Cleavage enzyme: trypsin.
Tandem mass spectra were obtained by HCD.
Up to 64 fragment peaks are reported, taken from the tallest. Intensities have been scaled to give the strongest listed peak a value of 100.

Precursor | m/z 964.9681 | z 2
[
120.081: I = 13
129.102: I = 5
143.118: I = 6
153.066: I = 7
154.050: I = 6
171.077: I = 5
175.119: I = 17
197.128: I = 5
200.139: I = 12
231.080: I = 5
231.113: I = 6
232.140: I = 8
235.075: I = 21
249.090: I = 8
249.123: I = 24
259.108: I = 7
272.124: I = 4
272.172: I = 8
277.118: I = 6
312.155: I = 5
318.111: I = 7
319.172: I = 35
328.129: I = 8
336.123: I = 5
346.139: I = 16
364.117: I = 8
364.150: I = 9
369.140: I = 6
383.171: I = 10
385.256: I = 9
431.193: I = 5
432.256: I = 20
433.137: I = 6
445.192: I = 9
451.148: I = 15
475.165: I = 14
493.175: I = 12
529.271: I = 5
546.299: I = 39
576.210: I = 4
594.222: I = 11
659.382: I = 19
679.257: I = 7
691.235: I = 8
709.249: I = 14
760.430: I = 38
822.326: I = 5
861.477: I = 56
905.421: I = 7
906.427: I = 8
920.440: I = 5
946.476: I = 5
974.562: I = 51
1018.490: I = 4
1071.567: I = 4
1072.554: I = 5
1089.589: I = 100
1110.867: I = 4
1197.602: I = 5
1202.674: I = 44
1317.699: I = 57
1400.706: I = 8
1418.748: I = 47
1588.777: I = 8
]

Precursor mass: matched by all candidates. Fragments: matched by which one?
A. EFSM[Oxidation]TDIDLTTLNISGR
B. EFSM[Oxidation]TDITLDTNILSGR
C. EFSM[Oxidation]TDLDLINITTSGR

A = EFSM[Oxidation]TDIDLTTLNISGR. b and y ions matched: 15 for A, 12 for B and 11 for C.

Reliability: 0.99
Ion assignments: {"immonium F": 120.08, "y1": 175.12, "internal M[Oxidation]T-H2O": 231.08, "y2": 232.14, "internal SM[Oxidation]": 235.08, "internal M[Oxidation]T": 249.09, "a2": 249.12, "b2-H2O": 259.11, "b2": 277.12, "internal SM[Oxidation]T-H2O": 318.11, "y3": 319.17, "internal SM[Oxidation]T": 336.12, "b3-H2O": 346.14, "internal M[Oxidation]TD": 364.12, "b3": 364.15, "y4": 432.26, "internal TDID": 445.19, "internal SM[Oxidation]TD": 451.15, "b4-H2O": 493.18, "y5-NH3": 529.27, "y5": 546.30, "b5-H2O": 594.22, "y6": 659.38, "b6-H2O": 709.25, "y7": 760.43, "b7-H2O": 822.33, "y8": 861.48, "y9": 974.56, "y10-NH3": 1072.55, "y10": 1089.59, "y11": 1202.67, "y12": 1317.70, "y13": 1418.75}